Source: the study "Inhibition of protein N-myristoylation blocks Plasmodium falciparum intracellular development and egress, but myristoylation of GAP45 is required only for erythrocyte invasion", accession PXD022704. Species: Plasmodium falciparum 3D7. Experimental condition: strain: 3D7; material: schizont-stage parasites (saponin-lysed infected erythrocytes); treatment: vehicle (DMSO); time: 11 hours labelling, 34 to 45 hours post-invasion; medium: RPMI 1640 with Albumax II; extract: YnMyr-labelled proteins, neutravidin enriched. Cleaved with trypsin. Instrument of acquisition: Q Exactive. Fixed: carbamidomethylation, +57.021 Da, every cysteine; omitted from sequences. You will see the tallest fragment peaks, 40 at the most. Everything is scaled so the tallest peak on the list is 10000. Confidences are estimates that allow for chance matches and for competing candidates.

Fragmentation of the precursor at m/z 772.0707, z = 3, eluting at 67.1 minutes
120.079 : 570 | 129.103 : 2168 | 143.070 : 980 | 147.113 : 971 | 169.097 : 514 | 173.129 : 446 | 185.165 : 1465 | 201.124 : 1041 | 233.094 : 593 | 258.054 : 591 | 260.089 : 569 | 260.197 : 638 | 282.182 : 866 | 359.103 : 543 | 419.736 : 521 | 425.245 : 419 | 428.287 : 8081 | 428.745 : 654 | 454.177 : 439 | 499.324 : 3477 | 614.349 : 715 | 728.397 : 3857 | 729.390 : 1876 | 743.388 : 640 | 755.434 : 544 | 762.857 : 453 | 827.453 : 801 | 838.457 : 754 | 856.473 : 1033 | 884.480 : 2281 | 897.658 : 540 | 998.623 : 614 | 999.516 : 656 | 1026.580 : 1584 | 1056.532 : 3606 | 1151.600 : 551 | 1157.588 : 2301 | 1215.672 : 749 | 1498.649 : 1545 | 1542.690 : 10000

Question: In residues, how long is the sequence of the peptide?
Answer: 23 residues in total.

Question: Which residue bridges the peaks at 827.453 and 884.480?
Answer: For a gap of 57.027, the match is glycine (G), with residue mass 57.021.

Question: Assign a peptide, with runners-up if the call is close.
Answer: VLKDLGETVAMTGDGVNDAPALK (confidence 0.99)

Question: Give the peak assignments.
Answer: [(147.11, "y1"), (260.20, "y2"), (428.29, "y4"), (499.32, "y5"), (614.35, "y6"), (728.40, "y7"), (827.45, "y8"), (884.48, "y9"), (999.52, "y10"), (1056.53, "y11"), (1157.59, "y12"), (755.43, "b7"), (856.47, "b8"), (428.75, "b8^2+"), (1026.58, "b10"), (129.10, "y1-H2O"), (838.46, "b8-H2O"), (419.74, "b8-H2O^2+"), (185.17, "a2"), (169.10, "internal AP"), (173.13, "internal TV-CO"), (201.12, "internal TV"), (233.09, "internal MT"), (282.18, "internal PAL")]

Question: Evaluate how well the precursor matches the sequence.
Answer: Calculation gives m/z 772.0701, hence an error of +0.7 ppm.

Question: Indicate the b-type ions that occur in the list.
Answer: b7, b8 and b10.

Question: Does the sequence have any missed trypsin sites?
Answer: After K3; 1 in total.

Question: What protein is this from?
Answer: P-type Ca(2+) transporter (PF3D7_0106300, Q76NN8), residues 901 to 923.